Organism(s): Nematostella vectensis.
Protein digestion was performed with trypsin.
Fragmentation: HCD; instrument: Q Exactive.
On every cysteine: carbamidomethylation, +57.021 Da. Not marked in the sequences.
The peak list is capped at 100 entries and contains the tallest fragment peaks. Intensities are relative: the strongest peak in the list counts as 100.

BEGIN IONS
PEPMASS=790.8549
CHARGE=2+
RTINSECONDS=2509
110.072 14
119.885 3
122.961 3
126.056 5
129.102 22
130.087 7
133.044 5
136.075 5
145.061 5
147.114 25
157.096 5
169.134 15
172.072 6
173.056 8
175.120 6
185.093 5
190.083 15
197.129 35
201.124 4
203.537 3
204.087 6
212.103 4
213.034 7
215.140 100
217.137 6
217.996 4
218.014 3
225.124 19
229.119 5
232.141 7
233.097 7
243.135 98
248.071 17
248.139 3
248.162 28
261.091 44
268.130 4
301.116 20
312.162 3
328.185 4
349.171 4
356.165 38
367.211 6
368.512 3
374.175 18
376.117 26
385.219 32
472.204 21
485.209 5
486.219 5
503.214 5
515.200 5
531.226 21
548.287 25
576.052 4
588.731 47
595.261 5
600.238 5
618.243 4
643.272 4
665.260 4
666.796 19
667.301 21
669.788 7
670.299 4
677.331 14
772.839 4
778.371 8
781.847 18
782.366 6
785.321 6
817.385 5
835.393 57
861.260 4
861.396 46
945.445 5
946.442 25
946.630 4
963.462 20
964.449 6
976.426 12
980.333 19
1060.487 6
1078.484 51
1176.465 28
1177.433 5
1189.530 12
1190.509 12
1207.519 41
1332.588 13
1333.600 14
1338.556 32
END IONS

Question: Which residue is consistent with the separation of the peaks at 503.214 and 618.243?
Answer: The peaks are 115.029 apart, matching aspartate (D) with residue mass 115.027.

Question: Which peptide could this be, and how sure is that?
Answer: {"ELMEDQGTEYHTK": "99%"}

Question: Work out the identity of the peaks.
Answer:
H immonium 110.072
y1-H2O 129.102
y1-NH3 130.087
Y immonium 136.075
y1 147.114
a2 215.140
b2-H2O 225.124
int(ME-CO) 233.097
b2 243.135
y2 248.162
int(ME) 261.091
int(DQG) 301.116
b3-H2O 356.165
y3-H2O 367.211
b3 374.175
int(MED) 376.117
y3 385.219
b4-H2O 485.209
b4 503.214
y9-NH3^2 531.226
y4 548.287
y10-H2O^2 595.261
b5-H2O 600.238
b5 618.243
y11^2 669.788
y5 677.331
y6 778.371
prec-H2O^2 781.847
b7-H2O 785.321
y7-H2O 817.385
y7 835.393
y8-H2O 945.445
y8-NH3 946.442
y8 963.462
y9-H2O 1060.487
y9 1078.484
y10-H2O 1189.530
y10-NH3 1190.509
y10 1207.519
y11 1338.556